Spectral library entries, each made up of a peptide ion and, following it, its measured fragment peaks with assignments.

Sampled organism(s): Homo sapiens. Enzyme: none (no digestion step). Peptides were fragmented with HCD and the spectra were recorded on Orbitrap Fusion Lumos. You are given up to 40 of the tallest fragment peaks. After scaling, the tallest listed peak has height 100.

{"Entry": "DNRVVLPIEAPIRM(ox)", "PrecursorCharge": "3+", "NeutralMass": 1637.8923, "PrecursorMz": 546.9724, "mz": [110.072,120.081,129.102,133.086,136.076,183.149,211.144,266.649,340.186,349.204,397.730,424.759,468.293,471.758,481.302,485.248,532.292,537.759,539.331,556.320,582.373,584.315,603.328,652.334,668.374,669.400,681.367,697.400,711.452,714.355,732.372,781.463,810.906,814.463,845.458,878.512,879.527,907.538,942.507,1036.580], "intensity": [9,11,14,7,6,22,12,22,11,7,35,19,19,12,7,8,49,12,13,7,9,32,29,14,30,9,5,100,14,5,60,6,7,5,13,10,9,18,12,12], "assignment": ["","","","","","int LP-CO","int LP","y4 2+","int PIE","b6 2+","b7 2+","","y4-CH4SO","y8 2+","","b4","y4","","y5-CH4SO","a5","","b5","y5","","y6-CH4SO","a6","","b6","","y6-H2O","y6","y7-CH4SO","","","y7","y8-CH4SO","","b8","y8","b9"]}
Confidence in the match: firm

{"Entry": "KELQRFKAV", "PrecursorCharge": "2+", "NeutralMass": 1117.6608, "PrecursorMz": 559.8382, "mz": [127.087,129.102,155.082,189.124,240.134,241.118,258.145,317.218,371.229,431.269,457.266,465.780,478.788,487.301,492.293,493.286,495.789,501.298,510.304,536.834,538.306,538.640,538.974,542.323,542.817,543.264,550.835,551.326,620.388,673.414,683.832,748.447,802.458,861.531,873.497,930.553,964.437,972.568,973.552,990.573], "intensity": [7,75,7,12,25,7,7,8,7,7,19,78,6,14,44,11,9,68,37,8,16,9,6,8,9,8,16,72,13,17,9,26,33,100,6,18,13,9,6,100], "assignment": ["","","","y2","b2-H2O","b2-NH3","b2","y3","b3","y7 2+","b7-NH3 2+","b7 2+","","","b8-H2O 2+","","y8 2+","b8 2+","","","","","","","","","precursor-H2O 2+","precursor-NH3 2+","y5","","","y6","b6","y7","","b7","","y8-H2O","y8-NH3","y8"]}
Confidence in the match: firm

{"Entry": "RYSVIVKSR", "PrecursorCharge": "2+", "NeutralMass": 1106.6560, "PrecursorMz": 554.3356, "mz": [110.072,127.086,129.102,132.066,157.108,167.082,173.128,175.119,195.077,243.109,259.075,346.107,358.135,432.210,460.150,469.168,487.179,514.190,524.320,524.816,536.817,537.312,539.831,545.331,545.823,650.242,707.264,709.337,718.425,746.274,764.286,788.503,833.309,846.517,851.316,915.541,933.554,951.563,976.497,1048.616], "intensity": [5,4,14,5,11,11,4,13,11,8,17,4,7,8,5,4,9,5,7,10,5,6,4,21,100,11,14,5,10,4,14,7,7,6,25,4,8,24,4,11], "assignment": ["","","","","y1-H2O","","","y1","","","","","","","","","","","","","","","","precursor-H2O 2+","precursor-NH3 2+","","","","b6","","","y7","","b7","","b8-H2O","b8","y8","",""]}
Confidence in the match: firm

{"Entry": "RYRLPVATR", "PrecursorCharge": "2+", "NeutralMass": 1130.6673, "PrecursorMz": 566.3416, "mz": [110.071,129.102,136.076,143.118,145.097,155.082,157.109,166.053,171.077,175.119,189.087,213.087,277.085,295.096,336.257,360.199,452.219,479.779,488.291,509.701,527.813,535.321,535.820,536.325,543.329,544.328,545.331,548.824,549.317,557.336,557.829,656.408,677.337,772.374,913.541,939.553,958.552,960.456,967.391,975.575], "intensity": [2,6,1,2,2,1,4,7,1,7,3,2,4,1,2,3,2,1,28,4,1,2,4,14,2,16,56,5,10,16,100,2,1,2,2,3,3,4,2,7], "assignment": ["","","immonium Y","","","","y1-H2O","","","y1","","","","","","","","y8-NH3 2+","y8 2+","","","","","","y5","","","","","precursor-H2O 2+","precursor-NH3 2+","y6","","","","b8-H2O","y8-NH3","","","y8"]}
Confidence in the match: firm

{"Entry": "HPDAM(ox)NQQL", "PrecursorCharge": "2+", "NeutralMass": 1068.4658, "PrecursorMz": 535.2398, "mz": [110.071,129.102,132.102,166.053,219.116,235.119,240.098,242.150,243.109,243.134,247.111,253.085,260.160,284.613,299.061,309.635,332.135,341.634,350.147,360.195,365.151,397.150,405.663,420.667,421.185,461.180,469.692,486.697,503.248,550.207,568.219,572.239,682.261,710.303,746.321,792.309,810.320,823.387,872.447,938.380], "intensity": [24,51,16,16,68,25,13,41,17,35,25,14,17,35,27,14,13,64,57,20,41,42,50,21,32,12,19,16,19,16,100,14,46,52,13,17,57,60,30,21], "assignment": ["immonium H","","y1","","","b2","","y2-H2O","int NQ","y2-NH3","","","y2","b5 2+","","","b3-H2O","b6 2+","b3","","","b7-NH3 2+","b7 2+","","b4","b8-NH3 2+","b8 2+","","","b5-H2O","b5","","b6","","b7-CH4SO","b7-H2O","b7","","","b8"]}
Confidence in the match: firm

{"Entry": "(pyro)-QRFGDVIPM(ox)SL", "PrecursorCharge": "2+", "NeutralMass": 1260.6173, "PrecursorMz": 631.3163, "mz": [120.081,129.102,132.102,136.076,166.086,169.060,181.097,183.149,185.092,186.087,201.123,211.144,213.087,216.123,219.134,245.095,277.118,283.140,296.124,324.227,325.187,332.127,336.257,340.125,353.146,368.229,379.161,379.197,396.223,397.173,399.223,445.211,463.222,509.309,587.258,680.373,686.326,771.414,799.409,1043.493], "intensity": [21,18,7,18,6,6,7,30,15,17,8,19,17,8,6,38,6,16,40,7,7,7,10,14,6,14,17,7,19,18,8,11,55,7,27,11,41,37,100,7], "assignment": ["immonium F","","y1","","","","","","","","y2-H2O","","","","y2","","","","","","","int PM(ox)S","","","","","","","","","y4-CH4SO","y4-H2O","y4","","b5","","b6","a7","b7","b9"]}
Confidence in the match: firm